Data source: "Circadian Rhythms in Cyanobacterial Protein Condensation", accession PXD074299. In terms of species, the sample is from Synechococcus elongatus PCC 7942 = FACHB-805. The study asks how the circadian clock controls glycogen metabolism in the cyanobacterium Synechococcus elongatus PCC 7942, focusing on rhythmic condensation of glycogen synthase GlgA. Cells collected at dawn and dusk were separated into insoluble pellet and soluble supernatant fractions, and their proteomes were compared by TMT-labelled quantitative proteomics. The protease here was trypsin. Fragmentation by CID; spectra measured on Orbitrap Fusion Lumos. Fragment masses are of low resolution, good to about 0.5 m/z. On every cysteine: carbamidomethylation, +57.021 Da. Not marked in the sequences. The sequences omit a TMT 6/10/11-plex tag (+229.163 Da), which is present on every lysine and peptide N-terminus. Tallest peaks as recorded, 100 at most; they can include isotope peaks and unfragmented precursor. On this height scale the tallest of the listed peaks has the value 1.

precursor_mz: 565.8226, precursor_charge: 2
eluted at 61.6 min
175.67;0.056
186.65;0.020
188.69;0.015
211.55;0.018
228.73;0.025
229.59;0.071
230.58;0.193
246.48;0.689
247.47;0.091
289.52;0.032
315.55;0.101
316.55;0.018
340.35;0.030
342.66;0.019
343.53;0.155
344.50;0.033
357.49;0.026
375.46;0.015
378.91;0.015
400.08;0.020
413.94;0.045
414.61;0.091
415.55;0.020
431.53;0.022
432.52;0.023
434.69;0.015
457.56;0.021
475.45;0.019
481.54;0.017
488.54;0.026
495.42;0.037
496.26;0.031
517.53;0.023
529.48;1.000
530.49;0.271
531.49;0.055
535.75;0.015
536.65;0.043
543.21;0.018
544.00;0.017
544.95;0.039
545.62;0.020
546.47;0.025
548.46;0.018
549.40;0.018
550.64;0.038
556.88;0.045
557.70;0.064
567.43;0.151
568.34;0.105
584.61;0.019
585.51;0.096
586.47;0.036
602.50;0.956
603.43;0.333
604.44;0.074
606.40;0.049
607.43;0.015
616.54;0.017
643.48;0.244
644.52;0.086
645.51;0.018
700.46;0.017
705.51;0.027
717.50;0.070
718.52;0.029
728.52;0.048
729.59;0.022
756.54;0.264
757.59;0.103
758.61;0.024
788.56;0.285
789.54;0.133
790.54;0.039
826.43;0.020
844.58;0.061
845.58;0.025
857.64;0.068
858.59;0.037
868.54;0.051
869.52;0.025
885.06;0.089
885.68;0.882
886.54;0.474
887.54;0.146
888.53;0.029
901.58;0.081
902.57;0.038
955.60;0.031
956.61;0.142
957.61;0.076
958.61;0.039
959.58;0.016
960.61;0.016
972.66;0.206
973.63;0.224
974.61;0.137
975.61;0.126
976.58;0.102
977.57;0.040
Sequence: IADNLEAR
Confidence in the match: 0.99
Molecular formula: C45[13C]4H84N13[15N]O16
Mass error: +1.1 ppm
Protein match: Large-conductance mechanosensitive channel (mscL, Q31LP8)
Location: 126-133
Protein's organism: Synechococcus elongatus
Measured neutral mass: 1129.631 Da
Order not shown by the fragments: none
Peak labels:
246.48 y2
315.55 a1
343.53 b1
414.61 b2
415.55 b2 iso1
488.54 y4
529.48 b3
530.49 b3 iso1
585.51 y5-NH3
586.47 y5-NH3 iso1
602.50 y5
603.43 y5 iso1
643.48 b4
644.52 b4 iso1
717.50 y6
718.52 y6 iso1
756.54 b5
757.59 b5 iso1
788.56 y7
789.54 y7 iso1
857.64 a6
868.54 b6-NH3
869.52 b6-NH3 iso1
885.68 b6
886.54 b6 iso1
956.61 b7
957.61 b7 iso1